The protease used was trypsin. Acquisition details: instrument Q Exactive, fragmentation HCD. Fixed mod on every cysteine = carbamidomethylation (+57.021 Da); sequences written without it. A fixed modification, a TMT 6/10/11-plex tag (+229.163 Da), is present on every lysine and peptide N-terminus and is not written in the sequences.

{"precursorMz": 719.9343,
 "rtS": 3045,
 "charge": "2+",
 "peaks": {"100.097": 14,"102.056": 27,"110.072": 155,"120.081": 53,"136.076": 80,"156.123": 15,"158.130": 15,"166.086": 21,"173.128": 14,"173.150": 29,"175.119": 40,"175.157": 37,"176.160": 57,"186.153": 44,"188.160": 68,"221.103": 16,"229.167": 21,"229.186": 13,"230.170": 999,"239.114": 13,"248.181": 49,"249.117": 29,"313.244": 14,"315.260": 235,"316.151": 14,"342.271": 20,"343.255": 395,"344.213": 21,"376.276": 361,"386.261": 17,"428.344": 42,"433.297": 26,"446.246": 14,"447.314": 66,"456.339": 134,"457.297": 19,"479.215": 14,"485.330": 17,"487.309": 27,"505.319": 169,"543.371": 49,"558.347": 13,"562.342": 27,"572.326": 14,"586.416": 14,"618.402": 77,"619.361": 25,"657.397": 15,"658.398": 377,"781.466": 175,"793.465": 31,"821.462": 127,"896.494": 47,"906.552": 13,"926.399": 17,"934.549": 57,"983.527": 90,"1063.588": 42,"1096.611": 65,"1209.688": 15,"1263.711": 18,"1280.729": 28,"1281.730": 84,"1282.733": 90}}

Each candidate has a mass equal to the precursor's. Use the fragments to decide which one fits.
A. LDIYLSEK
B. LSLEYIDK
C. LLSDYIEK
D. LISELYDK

The answer is C.

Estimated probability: 0.99
Labelled peaks:
376.276: y1
505.319: y2
618.402: y3
781.466: y4
896.494: y5
983.527: y6
1096.611: y7
343.255: b1
456.339: b2
543.371: b3
658.398: b4
821.462: b5
934.549: b6
1063.588: b7
487.309: y2-H2O
315.260: a1
428.344: a2
793.465: a5
906.552: a6
316.151: internal LSD
479.215: internal LSDY
102.056: E immonium
136.076: Y immonium
230.170: whole tag